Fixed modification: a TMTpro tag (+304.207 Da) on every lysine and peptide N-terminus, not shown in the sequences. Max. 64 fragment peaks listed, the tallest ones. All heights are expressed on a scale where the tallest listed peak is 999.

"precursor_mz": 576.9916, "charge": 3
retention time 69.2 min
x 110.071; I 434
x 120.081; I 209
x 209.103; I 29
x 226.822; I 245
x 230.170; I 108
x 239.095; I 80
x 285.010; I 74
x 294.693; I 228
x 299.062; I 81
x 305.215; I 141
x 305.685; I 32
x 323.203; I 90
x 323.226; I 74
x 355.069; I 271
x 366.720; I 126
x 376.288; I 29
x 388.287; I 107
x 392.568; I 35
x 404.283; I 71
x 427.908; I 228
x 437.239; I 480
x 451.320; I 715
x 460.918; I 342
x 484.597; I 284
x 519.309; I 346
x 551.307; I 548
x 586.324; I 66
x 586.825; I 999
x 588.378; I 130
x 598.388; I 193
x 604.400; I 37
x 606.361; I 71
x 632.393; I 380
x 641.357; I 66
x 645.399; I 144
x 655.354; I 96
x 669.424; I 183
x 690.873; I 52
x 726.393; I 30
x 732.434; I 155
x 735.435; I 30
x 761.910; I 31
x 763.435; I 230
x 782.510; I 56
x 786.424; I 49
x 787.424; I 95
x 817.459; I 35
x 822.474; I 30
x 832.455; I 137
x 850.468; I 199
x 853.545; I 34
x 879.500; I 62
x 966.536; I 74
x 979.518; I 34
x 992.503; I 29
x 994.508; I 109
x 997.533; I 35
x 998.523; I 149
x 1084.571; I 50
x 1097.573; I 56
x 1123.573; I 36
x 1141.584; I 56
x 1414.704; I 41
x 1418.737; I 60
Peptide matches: {"VDLMSFSGHK": "99%"}
Explained intensity: 44% | Bonds covered: 9 of 9 | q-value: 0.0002 | Residues whose order the peaks leave open: none
What each peak is: imm H = 110.071, imm F = 120.081, y2++ = 294.693, whole tag = 305.215, y3++ = 323.203, y4++ = 366.720, a1 = 376.288, b1 = 404.283, y1 = 451.320, b2 = 519.309, y2 = 588.378, a3 = 604.400, b3 = 632.393, y3 = 645.399, y4 = 732.434, a4 = 735.435, b4 = 763.435, a5 = 822.474, b5-H2O = 832.455, b5 = 850.468, y5 = 879.500, y6 = 966.536, b6-H2O = 979.518, b6 = 997.533, b7 = 1084.571, y7 = 1097.573, b8-H2O = 1123.573, b8 = 1141.584

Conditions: Enzymatic digestion was performed using trypsin. The mass spectrometer used for acquisition was Orbitrap Fusion Lumos.